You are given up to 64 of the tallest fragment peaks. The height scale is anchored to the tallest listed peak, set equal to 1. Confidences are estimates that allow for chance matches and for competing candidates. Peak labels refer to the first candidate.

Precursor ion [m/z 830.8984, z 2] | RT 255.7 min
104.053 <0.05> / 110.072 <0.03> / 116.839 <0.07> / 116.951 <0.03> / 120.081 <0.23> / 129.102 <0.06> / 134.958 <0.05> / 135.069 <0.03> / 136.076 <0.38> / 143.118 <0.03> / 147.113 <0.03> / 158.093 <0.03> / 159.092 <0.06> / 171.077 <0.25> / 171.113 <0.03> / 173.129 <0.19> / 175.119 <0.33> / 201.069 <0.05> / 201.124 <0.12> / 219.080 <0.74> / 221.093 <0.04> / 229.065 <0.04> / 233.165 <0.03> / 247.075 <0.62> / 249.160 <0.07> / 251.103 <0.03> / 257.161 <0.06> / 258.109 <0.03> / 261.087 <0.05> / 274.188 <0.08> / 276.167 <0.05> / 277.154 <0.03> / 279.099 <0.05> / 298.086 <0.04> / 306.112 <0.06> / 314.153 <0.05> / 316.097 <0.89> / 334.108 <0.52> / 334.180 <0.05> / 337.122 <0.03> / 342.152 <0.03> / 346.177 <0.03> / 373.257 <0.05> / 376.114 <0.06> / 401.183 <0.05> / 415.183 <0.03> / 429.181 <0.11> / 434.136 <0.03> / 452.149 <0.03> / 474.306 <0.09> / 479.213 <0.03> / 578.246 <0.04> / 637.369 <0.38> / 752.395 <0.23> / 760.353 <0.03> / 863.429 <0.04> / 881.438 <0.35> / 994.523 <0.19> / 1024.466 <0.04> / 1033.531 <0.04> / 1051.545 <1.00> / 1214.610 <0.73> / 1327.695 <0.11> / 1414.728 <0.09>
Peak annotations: immonium M (104.053) | immonium Y (136.076) | int. GL-CO (143.118) | y1-NH3 (158.093) | int. GL (171.113) | int. SL-CO (173.129) | y1 (175.119) | int. SL (201.124) | a2 (219.080) | int. YG (221.093) | b2-H2O (229.065) | b2 (247.075) | int. LY-CO (249.160) | int. DY-CO (251.103) | y2-NH3 (257.161) | y2 (274.188) | int. LY (277.154) | int. DY (279.099) | a3 (306.112) | b3-H2O (316.097) | b3 (334.108) | int. LYG (334.180) | y3 (373.257) | int. GLED (415.183) | b4-H2O (429.181) | y4 (474.306) | int. DYTV (479.213) | y5 (637.369) | y6 (752.395) | y7-H2O (863.429) | y7 (881.438) | y8 (994.523) | y9-H2O (1033.531) | y9 (1051.545) | y10 (1214.610) | y11 (1327.695) | y12 (1414.728)
Matches:
1) DMSLYGLEDYTVVR | 0.99
PTMs: none; Elemental formula: C73H113N17O25S; Mass error: +0.5 ppm; Bond coverage: 12 of 13; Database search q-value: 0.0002; Precursor neutral mass: 1659.782 Da; Residues whose order the peaks leave open: D1-M2

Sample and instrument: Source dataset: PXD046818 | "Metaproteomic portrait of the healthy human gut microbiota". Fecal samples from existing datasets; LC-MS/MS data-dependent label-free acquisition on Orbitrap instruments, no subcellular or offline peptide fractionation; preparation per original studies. The digesting enzyme was trypsin. MS/MS on orbitrap, fragmentation by HCD.